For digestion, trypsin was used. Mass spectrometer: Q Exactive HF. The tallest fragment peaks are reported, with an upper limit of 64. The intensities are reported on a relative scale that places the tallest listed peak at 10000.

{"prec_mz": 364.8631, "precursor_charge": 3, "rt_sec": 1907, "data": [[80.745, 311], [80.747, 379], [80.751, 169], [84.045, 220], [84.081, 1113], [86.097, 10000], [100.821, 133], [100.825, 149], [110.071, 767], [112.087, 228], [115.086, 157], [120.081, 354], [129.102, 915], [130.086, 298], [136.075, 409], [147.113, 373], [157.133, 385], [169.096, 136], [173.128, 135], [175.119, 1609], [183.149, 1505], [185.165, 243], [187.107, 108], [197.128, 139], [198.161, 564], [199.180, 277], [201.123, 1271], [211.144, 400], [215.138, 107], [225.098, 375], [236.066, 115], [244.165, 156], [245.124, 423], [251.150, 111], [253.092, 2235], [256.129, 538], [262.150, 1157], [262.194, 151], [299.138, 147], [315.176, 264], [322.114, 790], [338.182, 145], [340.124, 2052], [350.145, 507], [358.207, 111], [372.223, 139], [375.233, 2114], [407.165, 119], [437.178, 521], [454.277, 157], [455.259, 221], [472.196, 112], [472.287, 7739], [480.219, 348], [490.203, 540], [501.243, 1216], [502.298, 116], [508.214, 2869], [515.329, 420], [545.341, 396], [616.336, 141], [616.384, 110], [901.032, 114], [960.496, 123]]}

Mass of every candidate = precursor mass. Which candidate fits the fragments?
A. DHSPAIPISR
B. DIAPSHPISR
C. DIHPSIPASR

A. Series b and y, matched ions: 8 for A, 4 for B and 2 for C.

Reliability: 0.99
Labelled peaks: 175.119 y1 +R | 262.150 y2 +S | 375.233 y3 +I | 472.287 y4 +P | 253.092 b2 +DH | 340.124 b3 +S | 437.178 b4 +P | 508.214 b5 +A | 245.124 y2-NH3 | 358.207 y3-NH3 | 454.277 y4-H2O | 455.259 y4-NH3 | 322.114 b3-H2O | 490.203 b5-H2O | 225.098 a2 | 480.219 a5 | 169.096 internal-PA | 173.128 internal-IS-CO | 183.149 internal-IP-CO | 201.123 internal-IS | 211.144 internal-IP | 256.129 internal-SPA | 86.097 L/I immonium | 110.071 H immonium | 112.087 R-NH3 immonium